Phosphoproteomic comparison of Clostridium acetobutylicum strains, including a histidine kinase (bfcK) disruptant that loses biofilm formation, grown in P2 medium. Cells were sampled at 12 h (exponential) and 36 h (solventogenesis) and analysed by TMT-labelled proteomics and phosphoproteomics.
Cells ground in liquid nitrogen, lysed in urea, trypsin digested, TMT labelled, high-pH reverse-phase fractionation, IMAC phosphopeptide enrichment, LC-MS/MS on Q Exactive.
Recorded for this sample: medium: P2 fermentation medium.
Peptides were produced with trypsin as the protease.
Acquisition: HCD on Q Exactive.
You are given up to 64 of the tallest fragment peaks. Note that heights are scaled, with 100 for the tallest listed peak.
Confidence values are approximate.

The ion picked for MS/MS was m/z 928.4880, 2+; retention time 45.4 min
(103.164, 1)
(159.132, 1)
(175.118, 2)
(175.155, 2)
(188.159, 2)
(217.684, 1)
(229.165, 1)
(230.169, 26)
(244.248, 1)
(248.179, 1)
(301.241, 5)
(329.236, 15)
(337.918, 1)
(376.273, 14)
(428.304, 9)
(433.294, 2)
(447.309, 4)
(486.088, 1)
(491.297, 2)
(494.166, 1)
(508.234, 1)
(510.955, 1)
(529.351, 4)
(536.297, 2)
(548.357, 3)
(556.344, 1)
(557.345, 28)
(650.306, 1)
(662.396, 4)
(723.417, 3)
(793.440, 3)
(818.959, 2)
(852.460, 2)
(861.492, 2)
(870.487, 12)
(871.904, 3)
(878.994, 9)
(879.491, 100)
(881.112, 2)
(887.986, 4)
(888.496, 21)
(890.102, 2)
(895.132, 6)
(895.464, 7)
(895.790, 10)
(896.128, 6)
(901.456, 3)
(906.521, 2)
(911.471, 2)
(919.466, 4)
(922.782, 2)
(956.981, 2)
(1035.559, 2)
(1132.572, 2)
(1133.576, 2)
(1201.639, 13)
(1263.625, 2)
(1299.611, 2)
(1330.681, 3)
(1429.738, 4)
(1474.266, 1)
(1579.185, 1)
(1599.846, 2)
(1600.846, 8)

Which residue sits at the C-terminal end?
Lysine, K.

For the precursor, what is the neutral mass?
Multiplying (m/z − 1.00728) by 2 gives a neutral mass of 1854.961 Da.

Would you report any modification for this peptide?
Yes, the peptide carries a TMT 6/10/11-plex tag on the N-terminus, phosphorylation on S5 and a TMT 6/10/11-plex tag on K12.

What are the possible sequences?
[TMT6plex]-VVEPS[Phospho]ELMNTAK[TMT6plex]
Estimated probability: 99%
Alternative assignments: none

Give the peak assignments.
879.491: precursor-H3PO4++ | 557.345: b3 | 230.169: intact tag | 329.236: b1 | 376.273: y1 | 1201.639: y9-H3PO4 | 428.304: b2 | 301.241: a1 | 529.351: a3 | 919.466: precursor-H2O++ | 662.396: y4 | 1429.738: y11-H3PO4 | 447.309: y2 | 723.417: b5-H3PO4 | 1330.681: y10-H3PO4 | 793.440: y5 | 548.357: y3 | 1035.559: y7 | 852.460: b6-H3PO4 | 906.521: y6 | 1299.611: y9 | 650.306: y9++

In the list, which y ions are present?
y1, y2, y3, y4, y5, y6, y7 and y9.